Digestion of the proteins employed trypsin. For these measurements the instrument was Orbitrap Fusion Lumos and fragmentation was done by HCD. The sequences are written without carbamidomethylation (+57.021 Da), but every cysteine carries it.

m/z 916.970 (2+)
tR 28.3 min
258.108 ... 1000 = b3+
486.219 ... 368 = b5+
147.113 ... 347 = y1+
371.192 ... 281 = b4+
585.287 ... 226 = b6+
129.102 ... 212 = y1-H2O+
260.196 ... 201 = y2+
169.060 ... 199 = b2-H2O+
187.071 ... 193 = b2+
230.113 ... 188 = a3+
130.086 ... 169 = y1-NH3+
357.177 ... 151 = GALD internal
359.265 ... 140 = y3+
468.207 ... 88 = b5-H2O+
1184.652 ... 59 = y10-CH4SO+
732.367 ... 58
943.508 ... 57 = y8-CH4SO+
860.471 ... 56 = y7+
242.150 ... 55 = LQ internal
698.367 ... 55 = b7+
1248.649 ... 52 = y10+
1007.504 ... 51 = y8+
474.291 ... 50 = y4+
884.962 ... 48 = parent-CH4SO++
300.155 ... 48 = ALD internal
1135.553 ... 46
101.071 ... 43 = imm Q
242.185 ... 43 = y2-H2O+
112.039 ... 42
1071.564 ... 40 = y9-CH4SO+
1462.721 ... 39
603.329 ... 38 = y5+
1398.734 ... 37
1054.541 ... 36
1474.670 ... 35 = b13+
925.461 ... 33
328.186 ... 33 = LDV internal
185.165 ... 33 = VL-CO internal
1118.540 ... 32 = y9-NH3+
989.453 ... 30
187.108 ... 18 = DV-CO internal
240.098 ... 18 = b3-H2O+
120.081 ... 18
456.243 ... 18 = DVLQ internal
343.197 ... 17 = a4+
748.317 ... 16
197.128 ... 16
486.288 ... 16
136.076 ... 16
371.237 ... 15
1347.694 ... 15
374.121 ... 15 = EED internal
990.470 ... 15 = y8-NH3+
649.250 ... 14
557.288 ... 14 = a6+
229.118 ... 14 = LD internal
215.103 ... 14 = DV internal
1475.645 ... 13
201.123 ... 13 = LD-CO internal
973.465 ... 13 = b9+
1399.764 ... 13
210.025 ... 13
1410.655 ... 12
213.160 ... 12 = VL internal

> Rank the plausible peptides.
[Acetyl]-SGALDVLQM[Oxidation]KEEDVLK, near certain